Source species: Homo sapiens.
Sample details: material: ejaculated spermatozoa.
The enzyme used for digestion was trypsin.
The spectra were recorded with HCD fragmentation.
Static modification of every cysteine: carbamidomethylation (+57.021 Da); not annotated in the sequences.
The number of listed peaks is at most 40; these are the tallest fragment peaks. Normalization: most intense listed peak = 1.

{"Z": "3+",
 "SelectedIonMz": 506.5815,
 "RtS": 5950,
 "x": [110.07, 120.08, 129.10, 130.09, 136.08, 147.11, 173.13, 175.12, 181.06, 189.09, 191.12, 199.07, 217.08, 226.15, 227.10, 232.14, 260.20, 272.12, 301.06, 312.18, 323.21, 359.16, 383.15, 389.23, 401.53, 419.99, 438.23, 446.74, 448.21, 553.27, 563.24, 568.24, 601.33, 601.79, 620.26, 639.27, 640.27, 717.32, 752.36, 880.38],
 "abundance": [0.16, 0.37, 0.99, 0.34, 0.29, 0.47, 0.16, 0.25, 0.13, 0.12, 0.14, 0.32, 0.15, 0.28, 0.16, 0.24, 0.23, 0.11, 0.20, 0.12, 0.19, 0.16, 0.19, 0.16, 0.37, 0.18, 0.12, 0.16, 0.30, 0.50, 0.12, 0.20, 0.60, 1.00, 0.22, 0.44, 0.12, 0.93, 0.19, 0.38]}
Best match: ESVPPKYPGDSEGR 0.99
Elemental formula: C65H100N18O24 | Calculated monoisotopic mass: 1516.7158 Da | Error: +4.5 ppm | Bonds covered: 10 of 13 | Protein: T-complex protein 11 homolog (TCP11, Q8WWU5) | Protein's organism: Homo sapiens | Neutral mass: 1516.723 Da | Residues whose order the peaks leave open: E1-S2, P5-K6, S11-E12
Matched peaks: 601.79 y_11(2+), 717.32 y_7, 553.27 y_10(2+), 880.38 y_8, 401.53 y_11(3+), 199.07 b_2-H2O, 448.21 y_4, 136.08 imm(Y), 226.15 internal PK, 175.12 y_1, 232.14 y_2, 620.26 y_6, 323.21 internal PPK, 359.16 y_7(2+), 217.08 b_2, 189.09 a_2, 563.24 y_5